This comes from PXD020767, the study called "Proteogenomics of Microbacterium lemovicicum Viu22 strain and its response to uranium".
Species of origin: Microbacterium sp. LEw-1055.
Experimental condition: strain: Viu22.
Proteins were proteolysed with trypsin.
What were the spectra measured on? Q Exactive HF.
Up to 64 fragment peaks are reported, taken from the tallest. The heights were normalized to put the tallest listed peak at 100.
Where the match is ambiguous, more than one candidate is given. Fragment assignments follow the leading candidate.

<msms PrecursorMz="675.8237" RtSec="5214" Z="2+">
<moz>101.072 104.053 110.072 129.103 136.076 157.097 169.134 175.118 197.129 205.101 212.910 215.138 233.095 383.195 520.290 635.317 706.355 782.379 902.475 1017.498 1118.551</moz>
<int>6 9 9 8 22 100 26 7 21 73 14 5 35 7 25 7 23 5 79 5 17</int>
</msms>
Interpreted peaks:
m/z 175.118: y1 +R
m/z 520.290: y4 +MLT
m/z 635.317: y5 +D
m/z 706.355: y6 +A
m/z 902.475: y8 +PV
m/z 1017.498: y9 +D
m/z 1118.551: y10 +T
m/z 233.095: b2 +TM
m/z 205.101: a2
m/z 169.134: internal PV-CO
m/z 197.129: internal PV
m/z 215.138: internal LT
m/z 383.195: internal DPVA
m/z 104.053: imm M
Likeliest peptide: TMTDPVADMLTR
Probability: 99%
Modifications: none
Monoisotopic mass: 1349.6319 Da
Bonds covered: 7 of 11